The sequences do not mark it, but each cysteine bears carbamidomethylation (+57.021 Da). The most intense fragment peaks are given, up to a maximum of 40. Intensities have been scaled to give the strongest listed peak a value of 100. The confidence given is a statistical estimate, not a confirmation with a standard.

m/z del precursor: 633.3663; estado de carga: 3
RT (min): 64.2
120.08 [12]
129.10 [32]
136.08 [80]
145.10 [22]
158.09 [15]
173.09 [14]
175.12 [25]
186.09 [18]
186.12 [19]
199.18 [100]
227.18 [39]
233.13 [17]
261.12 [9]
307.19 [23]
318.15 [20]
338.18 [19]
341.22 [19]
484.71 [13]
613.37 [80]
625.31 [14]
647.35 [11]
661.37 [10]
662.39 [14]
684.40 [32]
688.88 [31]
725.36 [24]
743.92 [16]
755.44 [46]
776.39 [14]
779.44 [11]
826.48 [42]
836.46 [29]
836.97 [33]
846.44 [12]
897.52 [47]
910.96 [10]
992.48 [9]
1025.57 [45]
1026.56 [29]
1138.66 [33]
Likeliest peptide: LLNAYGKLQAAAAPLVER, 99%
Modified residues: none; Precursor error: -0.8 ppm; Intensity explained: 70%; Cleavages seen: 12 of 17; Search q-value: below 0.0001; Protein: Apolipoprotein A-II (apoa2, A0A8P4KSP4); Location: 44-61; Neutral mass: 1897.077 Da; Stretches of unproven order: G6-K7, P14-E17
What each peak is: 199.18 = a2, 613.37 = y5, 136.08 = imm. Y, 897.52 = y9, 755.44 = y7, 1025.57 = y10, 826.48 = y8, 227.18 = b2, 836.97 = y16²⁺ 13C, 1138.66 = y11, 684.40 = y6, 836.46 = y16²⁺, 175.12 = y1, 307.19 = y5²⁺, 341.22 = b3, 186.12 = int(GK), 186.09 = int(NA), 743.92 = y14²⁺, 158.09 = y1-NH3, 662.39 = y13²⁺, 779.44 = y15²⁺

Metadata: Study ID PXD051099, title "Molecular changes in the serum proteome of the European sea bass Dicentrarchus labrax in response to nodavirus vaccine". The sample analysed here came from Dicentrarchus labrax. Sample conditions: material: blood serum. Proteolysis: trypsin. The data come from Orbitrap Exploris 480.